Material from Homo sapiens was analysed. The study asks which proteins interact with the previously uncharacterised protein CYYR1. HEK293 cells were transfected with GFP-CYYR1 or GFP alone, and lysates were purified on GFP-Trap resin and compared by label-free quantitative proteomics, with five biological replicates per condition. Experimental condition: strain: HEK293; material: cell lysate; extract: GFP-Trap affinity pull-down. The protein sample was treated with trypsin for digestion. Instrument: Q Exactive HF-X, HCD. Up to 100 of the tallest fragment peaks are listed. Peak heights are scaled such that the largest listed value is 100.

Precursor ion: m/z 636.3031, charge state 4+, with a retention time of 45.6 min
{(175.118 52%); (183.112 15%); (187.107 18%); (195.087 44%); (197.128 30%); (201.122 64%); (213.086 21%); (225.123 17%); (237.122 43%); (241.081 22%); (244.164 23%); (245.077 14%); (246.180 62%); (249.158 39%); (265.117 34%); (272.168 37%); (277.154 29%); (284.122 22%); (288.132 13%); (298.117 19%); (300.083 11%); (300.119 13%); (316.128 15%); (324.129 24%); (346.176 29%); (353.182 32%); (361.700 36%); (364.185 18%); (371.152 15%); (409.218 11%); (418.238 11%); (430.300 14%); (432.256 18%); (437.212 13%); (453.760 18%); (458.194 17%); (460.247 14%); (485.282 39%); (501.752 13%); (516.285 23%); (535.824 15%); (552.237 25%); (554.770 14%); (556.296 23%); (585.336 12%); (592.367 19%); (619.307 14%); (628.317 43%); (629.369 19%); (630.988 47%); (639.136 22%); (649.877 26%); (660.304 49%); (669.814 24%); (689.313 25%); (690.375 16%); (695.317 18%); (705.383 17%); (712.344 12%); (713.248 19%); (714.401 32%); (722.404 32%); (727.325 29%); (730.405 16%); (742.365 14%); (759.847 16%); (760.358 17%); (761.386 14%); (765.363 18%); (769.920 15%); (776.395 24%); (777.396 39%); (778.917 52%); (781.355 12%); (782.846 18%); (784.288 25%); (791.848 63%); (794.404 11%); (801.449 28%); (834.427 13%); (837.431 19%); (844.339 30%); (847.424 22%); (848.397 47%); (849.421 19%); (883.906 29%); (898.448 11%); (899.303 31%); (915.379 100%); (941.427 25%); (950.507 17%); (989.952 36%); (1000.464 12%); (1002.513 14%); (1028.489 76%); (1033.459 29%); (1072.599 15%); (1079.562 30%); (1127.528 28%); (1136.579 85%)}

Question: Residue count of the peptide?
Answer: The peptide is 22 residues long.

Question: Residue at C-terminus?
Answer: R, arginine.

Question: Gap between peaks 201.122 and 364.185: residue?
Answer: They sit 163.063 apart, and that matches tyrosine (Y) (residue mass 163.063).

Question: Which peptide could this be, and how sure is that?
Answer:
1. VTYLSPDAIEDTESQKAM[Oxidation]DKER: 99%

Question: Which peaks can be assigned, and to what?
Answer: 175.118 -> y1, 432.256 -> y3, 765.363 -> y6, 554.770 -> y9++, 619.307 -> y10++, 669.814 -> y11++, 727.325 -> y12++, 791.848 -> y13++, 848.397 -> y14++, 883.906 -> y15++, 941.427 -> y16++, 989.952 -> y17++, 660.304 -> y17+++, 1033.459 -> y18++, 689.313 -> y18+++, 781.355 -> y20+++, 201.122 -> b2, 364.185 -> b3, 776.395 -> b7, 847.424 -> b8, 759.847 -> y13-CH4SO++, 782.846 -> y13-H2O++, 183.112 -> b2-H2O, 346.176 -> b3-H2O, 284.122 -> int PDA, 300.119 -> int SPD, 371.152 -> int SPDA

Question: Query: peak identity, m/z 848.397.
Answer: The peak at m/z 848.397 is assigned to y14++, which represents the last 14 residues (IEDTESQKAMDKER), charge 2+.